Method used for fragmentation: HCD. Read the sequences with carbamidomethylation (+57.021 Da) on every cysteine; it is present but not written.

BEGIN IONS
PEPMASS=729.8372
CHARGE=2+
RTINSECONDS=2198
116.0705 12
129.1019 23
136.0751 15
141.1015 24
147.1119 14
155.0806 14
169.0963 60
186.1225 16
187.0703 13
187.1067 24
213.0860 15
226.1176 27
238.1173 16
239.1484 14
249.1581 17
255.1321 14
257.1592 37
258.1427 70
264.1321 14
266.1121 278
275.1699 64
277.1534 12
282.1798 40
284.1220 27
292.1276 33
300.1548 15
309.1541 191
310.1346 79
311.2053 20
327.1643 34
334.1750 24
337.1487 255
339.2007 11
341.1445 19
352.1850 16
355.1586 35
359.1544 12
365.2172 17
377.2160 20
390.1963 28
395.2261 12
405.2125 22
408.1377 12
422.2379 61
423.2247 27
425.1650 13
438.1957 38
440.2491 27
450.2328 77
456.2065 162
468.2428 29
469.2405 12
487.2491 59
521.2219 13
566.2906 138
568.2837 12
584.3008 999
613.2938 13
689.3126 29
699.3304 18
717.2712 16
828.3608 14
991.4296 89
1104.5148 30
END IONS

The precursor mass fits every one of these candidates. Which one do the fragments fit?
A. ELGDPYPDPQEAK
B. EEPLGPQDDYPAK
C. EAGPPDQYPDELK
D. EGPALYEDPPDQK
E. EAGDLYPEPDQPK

D
The number of matched b and y ions is 2 for A, 1 for B, 3 for C, 13 for D and 3 for E.

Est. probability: 0.99
Explained peaks: 147.1119: y1 +K; 275.1699: y2 +Q; 390.1963: y3 +D; 487.2491: y4 +P; 584.3008: y5 +P; 699.3304: y6 +D; 828.3608: y7 +E; 991.4296: y8 +Y; 1104.5148: y9 +L; 187.0703: b2 +EG; 284.1220: b3 +P; 355.1586: b4 +A; 468.2428: b5 +L; 129.1019: y1-H2O; 257.1592: y2-H2O; 258.1427: y2-NH3; 469.2405: y4-H2O; 566.2906: y5-H2O; 266.1121: b3-H2O; 337.1487: b4-H2O; 450.2328: b5-H2O; 613.2938: b6-H2O; 327.1643: a4; 440.2491: a5; 141.1015: internal PA-CO; 155.0806: internal GP; 169.0963: internal PA; 213.0860: internal DP; 226.1176: internal GPA; 249.1581: internal LY-CO; 277.1534: internal LY; 282.1798: internal PAL; 339.2007: internal GPAL; 341.1445: internal PDQ; 408.1377: internal YED; 425.1650: internal DPPD; 438.1957: internal PPDQ; 521.2219: internal LYED; 689.3126: internal PALYED; 136.0751: imm Y